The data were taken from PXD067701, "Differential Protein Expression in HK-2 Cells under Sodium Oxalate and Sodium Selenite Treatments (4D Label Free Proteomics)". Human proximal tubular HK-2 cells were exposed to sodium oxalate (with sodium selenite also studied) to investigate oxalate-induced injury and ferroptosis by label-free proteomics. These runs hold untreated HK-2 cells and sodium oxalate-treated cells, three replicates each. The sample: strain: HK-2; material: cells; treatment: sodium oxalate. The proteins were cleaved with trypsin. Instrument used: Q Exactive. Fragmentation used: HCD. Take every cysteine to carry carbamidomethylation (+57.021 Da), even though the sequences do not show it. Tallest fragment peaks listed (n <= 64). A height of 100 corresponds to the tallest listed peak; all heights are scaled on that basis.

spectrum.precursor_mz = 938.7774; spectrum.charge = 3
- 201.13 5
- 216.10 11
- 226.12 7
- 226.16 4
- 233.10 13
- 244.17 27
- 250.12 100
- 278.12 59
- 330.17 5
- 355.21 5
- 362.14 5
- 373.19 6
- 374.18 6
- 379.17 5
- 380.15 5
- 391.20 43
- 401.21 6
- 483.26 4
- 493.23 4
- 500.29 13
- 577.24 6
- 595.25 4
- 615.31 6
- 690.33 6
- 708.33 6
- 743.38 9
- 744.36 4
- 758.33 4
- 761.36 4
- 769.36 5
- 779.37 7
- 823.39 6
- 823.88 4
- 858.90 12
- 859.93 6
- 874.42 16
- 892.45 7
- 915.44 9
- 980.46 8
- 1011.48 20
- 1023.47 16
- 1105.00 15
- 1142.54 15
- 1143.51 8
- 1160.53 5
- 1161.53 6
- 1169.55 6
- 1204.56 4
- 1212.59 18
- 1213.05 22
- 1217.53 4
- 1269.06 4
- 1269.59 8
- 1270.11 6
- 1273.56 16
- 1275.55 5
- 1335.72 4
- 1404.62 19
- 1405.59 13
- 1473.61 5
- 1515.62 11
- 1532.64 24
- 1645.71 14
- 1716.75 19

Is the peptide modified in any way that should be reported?
Nope.

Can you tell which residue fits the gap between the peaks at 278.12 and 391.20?
The two peaks differ by 113.08; this matches leucine or isoleucine (L/I), residue mass 113.08.

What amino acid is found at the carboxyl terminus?
Lysine (K).

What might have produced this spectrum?
NYISQYSEIAIQMMMHMQDQQPK (confident, 99%)

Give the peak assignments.
y2 244.17 | y4 500.29 | y5 615.31 | y6 743.38 | y7 874.42 | y8 1011.48 | y9 1142.54 | y10 1273.56 | y11 1404.62 | y12 1532.64 | y13 1645.71 | y13++ 823.39 | y14 1716.75 | y14++ 858.90 | y15++ 915.44 | y17++ 1023.47 | y18++ 1105.00 | b2 278.12 | b3 391.20 | b6 769.36 | b10 1169.55 | y3-NH3 355.21 | y4-NH3 483.26 | y12-NH3 1515.62 | y12-NH3++ 758.33 | y19-NH3++ 1160.53 | b3-H2O 373.19 | b3-NH3 374.18 | b20-H2O++ 1213.05 | a2 250.12 | int IS 201.13 | int SQ 216.10 | int SEI 330.17 | int SEIA 401.21 | int YSEI 493.23

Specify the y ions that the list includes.
y2, y4, y5, y6, y7, y8, y9, y10, y11, y12, y13, y14, y15, y17 and y18.

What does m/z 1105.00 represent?
You are looking at y18++ at m/z 1105.00, which corresponds to the last 18 residues (YSEIAIQMMMHMQDQQPK), charge 2+.